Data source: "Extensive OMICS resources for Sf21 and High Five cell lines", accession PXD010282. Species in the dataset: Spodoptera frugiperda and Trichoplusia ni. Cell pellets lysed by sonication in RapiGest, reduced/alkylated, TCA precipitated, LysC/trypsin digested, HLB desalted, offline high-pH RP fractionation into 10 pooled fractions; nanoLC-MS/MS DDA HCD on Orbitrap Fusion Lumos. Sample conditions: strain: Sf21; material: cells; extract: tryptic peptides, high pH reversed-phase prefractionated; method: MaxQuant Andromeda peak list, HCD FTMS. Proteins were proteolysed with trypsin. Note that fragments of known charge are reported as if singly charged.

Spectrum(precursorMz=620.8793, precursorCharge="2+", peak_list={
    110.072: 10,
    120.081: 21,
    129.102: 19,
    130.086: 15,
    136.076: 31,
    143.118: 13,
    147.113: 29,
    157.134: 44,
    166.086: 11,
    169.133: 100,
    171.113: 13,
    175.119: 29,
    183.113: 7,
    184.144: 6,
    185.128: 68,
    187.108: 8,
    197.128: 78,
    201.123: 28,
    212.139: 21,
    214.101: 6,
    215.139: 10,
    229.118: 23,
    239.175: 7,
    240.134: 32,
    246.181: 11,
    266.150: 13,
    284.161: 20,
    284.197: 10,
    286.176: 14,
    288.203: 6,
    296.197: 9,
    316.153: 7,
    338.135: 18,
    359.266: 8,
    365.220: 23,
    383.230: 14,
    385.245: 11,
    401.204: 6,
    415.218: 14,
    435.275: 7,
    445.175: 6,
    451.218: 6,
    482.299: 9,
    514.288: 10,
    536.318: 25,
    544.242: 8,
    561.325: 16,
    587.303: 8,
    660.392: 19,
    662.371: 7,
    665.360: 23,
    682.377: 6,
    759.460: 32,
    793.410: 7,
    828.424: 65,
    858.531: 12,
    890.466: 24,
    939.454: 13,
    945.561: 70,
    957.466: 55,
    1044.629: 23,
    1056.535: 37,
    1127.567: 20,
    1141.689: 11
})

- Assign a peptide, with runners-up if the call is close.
  1) VPVSVVVSDIVK, 99%

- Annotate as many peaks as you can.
  * 147.11 = y1
* 246.18 = y2
* 359.27 = y3
* 561.33 = y5
* 660.39 = y6
* 759.46 = y7
* 858.53 = y8
* 945.56 = y9
* 1044.63 = y10
* 1141.69 = y11
* 197.13 = b2
* 296.20 = b3
* 383.23 = b4
* 482.30 = b5
* 129.10 = y1-H2O
* 130.09 = y1-NH3
* 365.22 = b4-H2O
* 169.13 = a2
* 266.15 = int PVS-H2O
* 284.16 = int PVS
* 286.18 = int VSV
* 316.15 = int SDI
* 385.25 = int VSVV
* 401.20 = int VVSD
* 415.22 = int VSDI

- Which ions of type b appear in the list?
  b2, b3, b4 and b5.

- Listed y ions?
  y1, y2, y3, y5, y6, y7, y8, y9, y10 and y11.